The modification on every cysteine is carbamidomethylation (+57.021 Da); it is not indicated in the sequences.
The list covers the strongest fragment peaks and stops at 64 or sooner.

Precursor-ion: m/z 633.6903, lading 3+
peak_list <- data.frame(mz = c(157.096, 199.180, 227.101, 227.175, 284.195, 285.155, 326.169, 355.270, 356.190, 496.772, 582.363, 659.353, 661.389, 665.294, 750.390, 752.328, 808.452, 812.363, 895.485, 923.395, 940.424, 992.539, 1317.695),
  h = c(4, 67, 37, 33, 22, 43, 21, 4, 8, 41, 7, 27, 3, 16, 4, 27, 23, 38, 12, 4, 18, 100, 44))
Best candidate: LLGVQAPEVPSFASLKDK (90%)
Mods: none | Chemical formula: C87H143N21O26 | Theoretical neutral mass: 1898.0513 Da | Share of listed intensity explained: 82% | Bonds covered: 7 of 17 | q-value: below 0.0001 | Residues the ladder does not order: V4-A6, P7-E8, S11-F12, A13-K18
Fragment assignments:
m/z 157.10: int GV
m/z 199.18: a2
m/z 227.10: int PE
m/z 227.18: b2
m/z 284.20: b3
m/z 285.16: int GVQ
m/z 326.17: int PEV
m/z 356.19: int GVQA
m/z 496.77: y9++
m/z 582.36: b6
m/z 659.35: y12++
m/z 661.39: y6
m/z 750.39: y14-NH3++
m/z 808.45: b8
m/z 895.49: y8
m/z 992.54: y9
m/z 1317.70: y12

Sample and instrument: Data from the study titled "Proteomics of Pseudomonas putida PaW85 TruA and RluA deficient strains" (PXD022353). The specimen is from Pseudomonas putida KT2440. Conditions of this sample: strain: PaW85 (KT2440 isogenic); material: whole cells; genotype: rluA deletion; medium: M9 glucose + casamino acids; time: mid-log phase. Digested with trypsin. Acquisition was done on LTQ Orbitrap XL.